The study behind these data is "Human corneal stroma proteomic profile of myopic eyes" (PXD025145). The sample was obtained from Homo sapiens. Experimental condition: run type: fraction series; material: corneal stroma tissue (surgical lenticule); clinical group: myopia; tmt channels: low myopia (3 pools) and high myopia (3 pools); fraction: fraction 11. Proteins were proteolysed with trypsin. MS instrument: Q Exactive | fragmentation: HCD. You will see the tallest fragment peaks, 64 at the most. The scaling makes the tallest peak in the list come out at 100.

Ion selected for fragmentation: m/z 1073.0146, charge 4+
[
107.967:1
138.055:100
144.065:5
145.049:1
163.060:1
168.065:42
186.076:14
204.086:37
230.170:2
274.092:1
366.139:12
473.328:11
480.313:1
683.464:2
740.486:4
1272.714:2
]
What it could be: unknown
Observed mass: 4288.029 Da